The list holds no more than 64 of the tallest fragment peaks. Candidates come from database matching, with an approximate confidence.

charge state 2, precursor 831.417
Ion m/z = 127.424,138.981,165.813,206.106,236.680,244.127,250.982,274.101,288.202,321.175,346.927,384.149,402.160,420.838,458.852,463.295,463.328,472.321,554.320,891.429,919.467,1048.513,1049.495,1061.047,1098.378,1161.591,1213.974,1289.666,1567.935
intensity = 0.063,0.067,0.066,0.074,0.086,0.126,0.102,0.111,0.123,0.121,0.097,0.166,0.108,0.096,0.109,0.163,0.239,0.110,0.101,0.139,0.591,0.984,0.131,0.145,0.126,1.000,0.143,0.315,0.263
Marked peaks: y_3 at 321.175 | y_9 at 919.467 | y_10 at 1048.513 | y_11 at 1161.591 | y_13 at 1289.666 | b_3 at 244.127 | internal SGE at 274.101
Peptide matches:
1. VSGEGAIESPTVDVSSK	90%
Formula: C69H116N18O29
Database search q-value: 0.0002
Precursor neutral mass: 1660.819 Da

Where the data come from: This sample is of Arabidopsis thaliana origin. Sample conditions: strain: Col-0; extract: anti-YFP co-immunoprecipitate. Proteins were subjected to digestion with trypsin. The experiment used Q Exactive as its mass spectrometer. Charge deconvolution was applied to those fragments whose charge was readable.